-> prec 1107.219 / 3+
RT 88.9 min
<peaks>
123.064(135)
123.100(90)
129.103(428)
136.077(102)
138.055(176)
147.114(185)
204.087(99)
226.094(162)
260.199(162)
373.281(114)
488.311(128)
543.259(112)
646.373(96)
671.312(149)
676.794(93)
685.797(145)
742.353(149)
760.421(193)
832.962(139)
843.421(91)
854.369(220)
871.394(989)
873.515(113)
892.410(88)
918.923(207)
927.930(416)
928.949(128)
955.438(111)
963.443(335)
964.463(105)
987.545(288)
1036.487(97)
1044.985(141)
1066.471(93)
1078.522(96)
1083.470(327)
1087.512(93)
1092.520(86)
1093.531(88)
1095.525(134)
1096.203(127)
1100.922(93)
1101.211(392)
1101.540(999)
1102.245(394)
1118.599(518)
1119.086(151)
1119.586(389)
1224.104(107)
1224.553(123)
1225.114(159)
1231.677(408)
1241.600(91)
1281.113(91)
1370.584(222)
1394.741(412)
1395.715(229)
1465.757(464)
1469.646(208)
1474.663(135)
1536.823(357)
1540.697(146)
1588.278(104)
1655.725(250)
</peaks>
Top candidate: QREEQAEPDGTEVADKAAYLMNLNSADLLK (prob. 99%)
Modified residues: none; Formula: C140H227N39O52S; Monoisotopic mass: 3318.6038 Da; Backbone bonds with an ion: 22 of 29; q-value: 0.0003; Neutral mass: 3318.635 Da
Marked peaks: 129.103 is y1-H2O; 136.077 is Imm-Y; 147.114 is y1; 260.199 is y2; 373.281 is y3; 488.311 is y4; 543.259 is b4; 646.373 is y6; 671.312 is b5; 676.794 is b12-H2O++; 685.797 is b12++; 742.353 is b6; 760.421 is y7; 832.962 is y15++; 854.369 is b7-NH3; 871.394 is b7; 873.515 is y8; 892.410 is b16++; 918.923 is b17-H2O++; 927.930 is b17++; 963.443 is b18++; 987.545 is y9; 1044.985 is b19++; 1083.470 is b9; 1092.520 is b20-H2O++; 1101.211 is precursor-H2O+++; 1101.540 is b20++; 1118.599 is y10; 1119.086 is y21++; 1119.586 is y21++ iso1; 1225.114 is y23++; 1231.677 is y11; 1281.113 is y24-NH3++; 1370.584 is b12; 1394.741 is y12; 1465.757 is y13; 1469.646 is b13; 1536.823 is y14; 1540.697 is b14; 1655.725 is b15

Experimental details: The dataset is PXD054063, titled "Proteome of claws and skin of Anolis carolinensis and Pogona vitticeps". The study's record names Anolis carolinensis and Pogona vitticeps. The study tests whether genes linked to claws (hair keratin homologs and epidermal differentiation complex genes EDYM1 and EDCCs) are expressed as proteins in lizard claws. Claws or claw-bearing toes and skin of the green anole and bearded dragon were compared by shotgun proteomics. Recorded for this sample: material: back skin. Proteolysis was carried out with trypsin. For these measurements the instrument was Orbitrap Exploris 480 and fragmentation was done by HCD.